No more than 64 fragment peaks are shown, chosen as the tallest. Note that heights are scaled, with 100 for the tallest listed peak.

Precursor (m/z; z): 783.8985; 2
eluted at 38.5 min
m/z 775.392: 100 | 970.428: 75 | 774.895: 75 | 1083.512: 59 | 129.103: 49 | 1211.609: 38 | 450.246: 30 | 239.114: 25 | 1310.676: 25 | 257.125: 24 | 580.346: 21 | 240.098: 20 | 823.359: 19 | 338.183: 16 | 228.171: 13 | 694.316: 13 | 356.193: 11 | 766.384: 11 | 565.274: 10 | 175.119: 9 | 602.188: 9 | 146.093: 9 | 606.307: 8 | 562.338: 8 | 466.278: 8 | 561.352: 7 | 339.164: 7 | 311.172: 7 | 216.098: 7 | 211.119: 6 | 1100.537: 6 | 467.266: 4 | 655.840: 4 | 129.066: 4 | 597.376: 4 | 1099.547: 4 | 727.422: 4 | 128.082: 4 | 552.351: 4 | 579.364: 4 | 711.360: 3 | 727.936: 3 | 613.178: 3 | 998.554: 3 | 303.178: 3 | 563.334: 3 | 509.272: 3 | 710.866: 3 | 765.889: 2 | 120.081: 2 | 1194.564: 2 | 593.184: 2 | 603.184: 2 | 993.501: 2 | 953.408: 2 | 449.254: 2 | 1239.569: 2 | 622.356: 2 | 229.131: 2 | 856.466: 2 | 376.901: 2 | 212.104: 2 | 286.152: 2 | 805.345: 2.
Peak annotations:
- y1, 175.119
- y2, 303.178
- y3, 450.246
- y4, 565.274
- y5, 694.316
- y6, 823.359
- y7, 970.428
- y8, 1083.512
- y9, 1211.609
- y9 2+, 606.307
- y10, 1310.676
- y10 2+, 655.840
- b2, 257.125
- b3, 356.193
- b5, 597.376
- y2-NH3, 286.152
- y6-H2O, 805.345
- y7-NH3, 953.408
- y11-H2O 2+, 710.866
- y11-NH3 2+, 711.360
- b2-H2O, 239.114
- b2-NH3, 240.098
- b3-H2O, 338.183
- b3-NH3, 339.164
- b4-H2O, 466.278
- b4-NH3, 467.266
- b5-H2O, 579.364
- b5-NH3, 580.346
- b6-NH3, 727.422
- b7-NH3, 856.466
- b9-H2O, 1099.547
- b9-NH3, 1100.537
- a2, 229.131
- precursor-H2O 2+, 774.895
- precursor-NH3 2+, 775.392
- internal VK, 228.171
- imm F, 120.081
Proposed peptide: QQVKIFEEDFQR
Estimated probability: 0.99
Lower-ranked matches: nothing close
PTMs: none
Chemical formula: C70H107N19O22
Mass error: -0.9 ppm
Matched intensity: 81%
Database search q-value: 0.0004
From protein: TNFAIP3-interacting protein 1 (TNIP1, Q15025)
Organism: Homo sapiens
Observed mass: 1565.782 Da
Residues the ladder does not order: none

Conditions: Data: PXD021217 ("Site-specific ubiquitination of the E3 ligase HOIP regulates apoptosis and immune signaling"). Biological source: Homo sapiens. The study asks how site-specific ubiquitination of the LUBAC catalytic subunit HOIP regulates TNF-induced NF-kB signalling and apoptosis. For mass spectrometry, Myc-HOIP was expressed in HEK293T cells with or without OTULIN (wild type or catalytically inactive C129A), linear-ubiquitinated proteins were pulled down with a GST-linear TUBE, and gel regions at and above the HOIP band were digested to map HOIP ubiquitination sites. Sample conditions: strain: HEK293T; material: cells; extract: GST-linear TUBE pulldown, in-gel tryptic digest. Protein cleavage by trypsin. Instrument and fragmentation method: Q Exactive, HCD.